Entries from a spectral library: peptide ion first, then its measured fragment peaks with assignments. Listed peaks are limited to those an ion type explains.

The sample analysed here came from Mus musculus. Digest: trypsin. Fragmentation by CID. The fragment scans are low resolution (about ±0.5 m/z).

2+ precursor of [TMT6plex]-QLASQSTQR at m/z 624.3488
- 615.5 | 1.000 "parent-18^2"
- 890.3 | 0.615 "y8"
- 777.1 | 0.398 "y7"
- 358.1 | 0.380 "b1"
- 471.2 | 0.296 "b2"
- 542.2 | 0.263 "b3"
- 706.1 | 0.198 "y6"
- 1073.3 | 0.190 "b8"
- 757.1 | 0.188 "b5"
- 844.2 | 0.172 "b6"
- 945.3 | 0.123 "b7"
- 330.2 | 0.097 "a1"
- 629.2 | 0.083 "b4"
- 739.4 | 0.071 "b5-18"
- 927.3 | 0.067 "b7-18"
- 443.2 | 0.055 "a2"
- 778.0 | 0.053 "y7 iso1"
- 543.0 | 0.051 "b3 iso1"
- 491.1 | 0.048 "y4"
- 1055.3 | 0.039 "b8-18"
- 404.2 | 0.038 "y3"
- 689.1 | 0.036 "y6-17"
- 472.3 | 0.029 "b2 iso1"
Posterior probability: 99%

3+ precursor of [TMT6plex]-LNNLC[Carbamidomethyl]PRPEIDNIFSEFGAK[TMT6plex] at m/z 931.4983
- 776.5 | 1.000 "b11^2"
- 1071.8 | 0.275 "b16^2"
- 925.6 | 0.252 "parent-18^3"
- 1241.4 | 0.175 "y9"
- 504.2 | 0.150 "y3"
- 651.1 | 0.149 "y4"
- 1014.1 | 0.130 "y7"
- 889.9 | 0.119 "b13^2"
- 1225.8 | 0.117 "y19^2"
- 833.3 | 0.109 "b12^2"
- 867.2 | 0.109 "y6"
- 662.1 | 0.098 "b9^2"
- 652.2 | 0.083 "y4 iso1"
- 376.2 | 0.081 "y1"
- 1127.3 | 0.070 "y8"
- 963.1 | 0.067 "b14^2"
Posterior probability: 99%